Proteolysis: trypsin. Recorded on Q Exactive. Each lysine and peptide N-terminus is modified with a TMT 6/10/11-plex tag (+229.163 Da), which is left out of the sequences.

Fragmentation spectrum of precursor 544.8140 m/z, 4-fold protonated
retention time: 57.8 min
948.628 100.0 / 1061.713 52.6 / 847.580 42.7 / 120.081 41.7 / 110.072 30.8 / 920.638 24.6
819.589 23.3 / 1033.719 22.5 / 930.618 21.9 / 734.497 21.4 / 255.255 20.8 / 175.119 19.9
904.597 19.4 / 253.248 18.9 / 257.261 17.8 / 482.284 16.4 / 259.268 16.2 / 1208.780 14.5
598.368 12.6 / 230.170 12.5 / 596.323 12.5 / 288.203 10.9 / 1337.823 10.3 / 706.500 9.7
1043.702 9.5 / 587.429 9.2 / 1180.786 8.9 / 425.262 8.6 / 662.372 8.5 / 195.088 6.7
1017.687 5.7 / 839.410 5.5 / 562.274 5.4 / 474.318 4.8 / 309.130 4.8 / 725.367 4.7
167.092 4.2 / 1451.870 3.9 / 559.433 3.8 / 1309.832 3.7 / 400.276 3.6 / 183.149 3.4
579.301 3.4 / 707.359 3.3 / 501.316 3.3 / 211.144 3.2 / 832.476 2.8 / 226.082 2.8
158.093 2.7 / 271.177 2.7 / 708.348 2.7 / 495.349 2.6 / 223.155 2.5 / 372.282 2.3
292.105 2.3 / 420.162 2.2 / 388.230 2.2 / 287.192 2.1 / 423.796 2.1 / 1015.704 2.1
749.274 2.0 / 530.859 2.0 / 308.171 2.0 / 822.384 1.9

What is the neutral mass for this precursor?
Neutral mass: 2175.227 Da; formula: (m/z − 1.00728) × 4.

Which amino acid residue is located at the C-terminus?
R = arginine.

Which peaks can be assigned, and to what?
ion	m/z
y1	175.119
y2	288.203
y3	425.262
y4	482.284
y5	596.323
y6	725.367
y7	839.410
b1	587.429
b2	734.497
b3	847.580
b4	948.628
b5	1061.713
b6	1208.780
b7	1337.823
b8	1451.870
y1-NH3	158.093
y2-NH3	271.177
y5-NH3	579.301
y6-H2O	707.359
y6-NH3	708.348
y7-NH3	822.384
b4-H2O	930.618
b5-H2O	1043.702
a1	559.433
a2	706.500
a3	819.589
a4	920.638
a5	1033.719
a6	1180.786
a7	1309.832
int(GH-CO)	167.092
int(GH)	195.088
int(GHI)	308.171
int(NGH)	309.130
imm. H	110.072
imm. F	120.081
tag ion	230.170

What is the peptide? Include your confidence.
KFLTLFENENGHIR - 99%

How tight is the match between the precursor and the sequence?
The calculated m/z comes out at 544.8124, for an error of +2.9 ppm.

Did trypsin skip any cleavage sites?
Uncut after K1; total 1.